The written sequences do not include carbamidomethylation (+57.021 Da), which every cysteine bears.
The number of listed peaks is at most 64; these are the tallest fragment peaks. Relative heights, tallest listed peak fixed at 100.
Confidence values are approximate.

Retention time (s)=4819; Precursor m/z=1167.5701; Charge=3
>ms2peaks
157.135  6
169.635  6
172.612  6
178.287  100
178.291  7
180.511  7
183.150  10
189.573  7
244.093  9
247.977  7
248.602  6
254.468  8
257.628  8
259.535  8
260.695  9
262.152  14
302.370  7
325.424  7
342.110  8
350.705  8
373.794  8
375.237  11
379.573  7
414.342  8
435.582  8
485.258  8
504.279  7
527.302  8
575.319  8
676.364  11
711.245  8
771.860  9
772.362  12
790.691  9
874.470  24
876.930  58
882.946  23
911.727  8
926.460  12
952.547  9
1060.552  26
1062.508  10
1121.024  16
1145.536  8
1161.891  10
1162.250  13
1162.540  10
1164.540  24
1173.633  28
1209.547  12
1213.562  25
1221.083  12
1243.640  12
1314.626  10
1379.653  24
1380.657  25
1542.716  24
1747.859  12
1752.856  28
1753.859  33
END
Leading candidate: VAVQYIEAWISGN[Deamidated]GCVPIYGLM[Oxidation]EDAATAEISR (possible, 60%); alternatively VAVQYIEAWISGNGCVPIYGLM[Oxidation]EDAATAEISR selected as M+1 (unlikely, 25%)
The 1 Da shift has two readings: isotope or deamidation.
Protein match: Malate synthase A (aceB, P08997)
Protein positions: 424-455
Organism: Escherichia coli
Measured neutral mass: 3499.688 Da
Interpreted peaks (first sequence): {"y2": 262.15, "y3": 375.24, "y4": 504.28, "y5": 575.32, "y6": 676.36, "y14^2": 771.86, "y14^2 13C": 772.36, "b8": 874.47, "y16^2": 876.93, "y17^2": 926.46, "b9": 1060.55, "y10": 1062.51, "y21^2": 1121.02, "precursor-17^3": 1161.89, "y22^2": 1164.54, "b10": 1173.63, "y11": 1209.55, "y23^2": 1221.08, "b11-17": 1243.64, "y13": 1379.65, "y13 13C": 1380.66, "y14": 1542.72, "y16": 1752.86, "y16 13C": 1753.86}

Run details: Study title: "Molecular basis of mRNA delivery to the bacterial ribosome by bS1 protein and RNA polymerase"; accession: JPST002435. Species of origin: Escherichia coli. Sample conditions: fraction: peptide SEC fraction 6. Enzyme used for proteolysis: trypsin. Instrument and fragmentation method: Orbitrap Fusion Lumos, HCD.